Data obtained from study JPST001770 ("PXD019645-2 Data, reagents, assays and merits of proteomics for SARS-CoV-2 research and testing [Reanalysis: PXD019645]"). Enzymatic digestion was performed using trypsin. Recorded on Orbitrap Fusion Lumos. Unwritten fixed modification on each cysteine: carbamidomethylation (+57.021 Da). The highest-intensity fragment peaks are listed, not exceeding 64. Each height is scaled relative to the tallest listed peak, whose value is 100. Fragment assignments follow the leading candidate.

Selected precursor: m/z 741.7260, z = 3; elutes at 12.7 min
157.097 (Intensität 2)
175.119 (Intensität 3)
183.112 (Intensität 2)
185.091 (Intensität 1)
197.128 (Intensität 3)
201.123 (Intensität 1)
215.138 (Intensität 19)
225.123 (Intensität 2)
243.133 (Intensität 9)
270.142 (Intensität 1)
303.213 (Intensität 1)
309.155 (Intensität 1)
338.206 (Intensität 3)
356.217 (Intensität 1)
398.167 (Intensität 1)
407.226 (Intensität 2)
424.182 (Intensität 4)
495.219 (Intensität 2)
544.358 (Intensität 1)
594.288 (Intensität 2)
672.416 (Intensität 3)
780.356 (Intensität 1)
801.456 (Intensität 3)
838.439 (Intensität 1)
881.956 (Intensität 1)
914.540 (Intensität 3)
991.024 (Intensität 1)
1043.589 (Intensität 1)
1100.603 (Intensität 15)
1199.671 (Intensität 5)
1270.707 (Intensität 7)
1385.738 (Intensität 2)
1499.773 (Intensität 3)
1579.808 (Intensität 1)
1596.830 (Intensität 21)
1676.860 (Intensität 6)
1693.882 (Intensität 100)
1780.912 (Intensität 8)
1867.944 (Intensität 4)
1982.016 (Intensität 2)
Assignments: 175.119 y1 +R, 303.213 y2 +K, 544.358 y4 +QL, 672.416 y5 +Q, 801.456 y6 +E, 914.540 y7 +L, 1043.589 y8 +E, 1100.603 y9 +G, 1199.671 y10 +V, 1270.707 y11 +A, 1385.738 y12 +D, 1499.773 y13 +N, 1596.830 y14 +P, 1693.882 y15 +P, 1780.912 y16 +S, 1867.944 y17 +S, 991.024 y18++ +L, 243.133 b2 +EI, 356.217 b3 +L, 1579.808 y14-NH3, 1676.860 y15-NH3, 881.956 y16-H2O++, 225.123 b2-H2O, 338.206 b3-H2O, 215.138 a2, 157.097 internal VG, 183.112 internal LS-H2O, 185.091 internal SP, 201.123 internal LS, 309.155 internal PPN, 398.167 internal PNDA, 424.182 internal PPND, 495.219 internal PPNDA, 594.288 internal PPNDAV
Peptide candidates:
1) EILSSPPNDAVGELEQQLKR: 99%
Modified residues: none
Precursor error: +0.9 ppm
Intensity explained: 96%
Bonds covered: 17 of 19
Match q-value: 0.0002
Observed mass: 2222.156 Da
Order not fixed by the main ion series: E1-I2, Q17-L18